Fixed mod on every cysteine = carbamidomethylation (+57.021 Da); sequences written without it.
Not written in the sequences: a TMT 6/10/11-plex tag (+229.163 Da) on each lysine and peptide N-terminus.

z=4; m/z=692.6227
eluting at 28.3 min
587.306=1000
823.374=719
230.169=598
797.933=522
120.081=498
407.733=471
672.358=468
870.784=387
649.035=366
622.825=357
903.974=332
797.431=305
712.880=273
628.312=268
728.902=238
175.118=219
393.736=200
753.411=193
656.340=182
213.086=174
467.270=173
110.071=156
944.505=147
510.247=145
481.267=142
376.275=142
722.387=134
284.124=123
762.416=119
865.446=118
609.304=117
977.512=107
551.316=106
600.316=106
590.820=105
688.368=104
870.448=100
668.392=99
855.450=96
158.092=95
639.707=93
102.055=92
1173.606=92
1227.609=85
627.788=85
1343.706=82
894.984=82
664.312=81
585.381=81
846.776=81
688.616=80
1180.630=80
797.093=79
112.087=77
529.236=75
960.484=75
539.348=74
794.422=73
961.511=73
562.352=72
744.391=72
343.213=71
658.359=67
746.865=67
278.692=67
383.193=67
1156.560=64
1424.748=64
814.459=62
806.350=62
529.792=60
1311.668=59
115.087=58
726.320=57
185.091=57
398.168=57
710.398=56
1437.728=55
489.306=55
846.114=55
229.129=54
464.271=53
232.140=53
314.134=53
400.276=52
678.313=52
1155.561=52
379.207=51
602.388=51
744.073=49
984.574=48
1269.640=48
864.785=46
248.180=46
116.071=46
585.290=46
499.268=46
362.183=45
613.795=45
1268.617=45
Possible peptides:
#1 AVREEFPDAVIMKPSEMFGR - 99%
PTMs: only the fixed ones; Monoisotopic mass: 2766.4603 Da; Precursor error: +0.5 ppm; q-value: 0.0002
Assigned peaks: b8^2+ = 587.306 | y7 = 823.374 | whole tag = 230.169 | y12^2+ = 797.933 | imm F = 120.081 | b5^2+ = 407.733 | b10^2+ = 672.358 | b13^3+ = 649.035 | b9^2+ = 622.825 | y14^2+ = 903.974 | b5-NH3 = 797.431 | y10^2+ = 712.880 | b11^2+ = 728.902 | y1 = 175.118 | b16^3+ = 753.411 | y9^2+ = 656.340 | internal PD = 213.086 | b6-NH3 = 944.505 | y4 = 510.247 | b6^2+ = 481.267 | internal PDA = 284.124 | y11^2+ = 762.416 | y15^2+ = 977.512 | y8^2+ = 590.820 | prec-NH3^4+ = 688.368 | b4-NH3 = 668.392 | y13^2+ = 855.450 | y1-NH3 = 158.092 | imm E = 102.055 | b8 = 1173.606 | b9-NH3 = 1227.609 | b10 = 1343.706 | prec-NH3^4+ iso1 = 688.616 | y8 = 1180.630 | b17^3+ = 797.093 | imm R-NH3 = 112.087 | b3-NH3 = 539.348 | b12^2+ = 794.422 | b4^2+ = 343.213 | b3^2+ = 278.692 | internal PDAV = 383.193 | y10 = 1424.748 | b5 = 814.459 | y7-NH3 = 806.350 | b7^2+ = 529.792 | y9 = 1311.668 | y6 = 726.320 | internal PS = 185.091 | b15^3+ = 710.398 | internal MK = 489.306 | b18^3+ = 846.114 | y2 = 232.140 | internal PSE = 314.134 | b2 = 400.276 | y3 = 379.207 | internal IMK = 602.388 | y3-NH3 = 362.183

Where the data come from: The biological material was derived from Gallus gallus. Recorded for this sample: strain: specific-pathogen-free chicken; material: bursa of Fabricius; fraction: 5. The digesting enzyme was trypsin. Measured on Q Exactive Plus (HCD).